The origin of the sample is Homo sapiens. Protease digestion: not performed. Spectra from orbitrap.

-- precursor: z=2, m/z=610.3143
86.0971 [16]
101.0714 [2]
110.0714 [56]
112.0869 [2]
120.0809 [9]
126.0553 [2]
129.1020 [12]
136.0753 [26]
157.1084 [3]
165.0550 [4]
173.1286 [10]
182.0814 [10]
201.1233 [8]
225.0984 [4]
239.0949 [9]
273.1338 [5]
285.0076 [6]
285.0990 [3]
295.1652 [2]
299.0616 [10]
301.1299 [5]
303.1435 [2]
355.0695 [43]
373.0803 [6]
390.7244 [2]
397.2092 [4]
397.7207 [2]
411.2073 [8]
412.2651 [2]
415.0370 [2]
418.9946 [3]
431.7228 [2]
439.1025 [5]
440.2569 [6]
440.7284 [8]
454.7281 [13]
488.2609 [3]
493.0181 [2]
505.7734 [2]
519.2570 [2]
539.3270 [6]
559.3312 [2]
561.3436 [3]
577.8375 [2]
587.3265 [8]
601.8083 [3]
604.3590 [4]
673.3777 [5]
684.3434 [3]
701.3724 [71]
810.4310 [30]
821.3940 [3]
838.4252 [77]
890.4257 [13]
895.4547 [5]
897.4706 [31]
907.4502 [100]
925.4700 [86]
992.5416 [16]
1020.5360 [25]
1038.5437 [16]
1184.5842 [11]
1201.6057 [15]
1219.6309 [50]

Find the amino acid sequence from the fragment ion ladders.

Converting the precursor at m/z 610.3143 (2+) to neutral mass gives 1218.614 Da.

y ladder, starting at 19.018 for water plus a proton, read from the C-terminus:
y1 182.0814: +163.0636 = Y
y2 295.1652: +113.0838 = L/I
y4 519.2570: +224.0918 = a mass that would fit H + S
MH+ exceeds the last y ion by 700.36, corresponding to a gap, left open

The b series is read from the N-terminus and starts from a proton (1.007):
b? 440.2569: +439.2496 = a gap, left open
b? 587.3265: +147.0696 = F
b? 701.3724: +114.0459 = N
b? 838.4252: +137.0528 = H
b? 925.4700: +87.0448 = S
b? 1038.5437: +113.0737 = L/I
Last b -> MH+ - H2O (whole peptide): 163.07 = Y

Reading, N- to C-terminus: (439.2496 Da)FNHSLY (unresolved stretches are given as masses). Mass does not tell L from I, so L stands for either.

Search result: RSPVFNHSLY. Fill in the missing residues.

The gap of 439.2496 is RSPV, calculated 439.254.
The peptide's calculated mass is 1218.615 Da.

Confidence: 0.99
Fragment assignments:
907.45 b8-H2O
925.47 b8
838.43 b7
701.37 b6
110.07 imm H
897.47 a8
810.43 a7
136.08 imm Y
1020.54 b9-H2O
86.10 imm L/I
1038.54 b9
454.73 b8-NH3++
182.08 y1
173.13 SL-CO internal
120.08 imm F
587.33 b5
411.21 b7-NH3++
201.12 SL internal
440.26 b4
673.38 a6
225.10 HS internal
821.39 b7-NH3
601.81 prec-NH3++
684.34 b6-NH3
519.26 y4
559.33 a5
412.27 a4
295.17 y2
112.09 imm R-NH3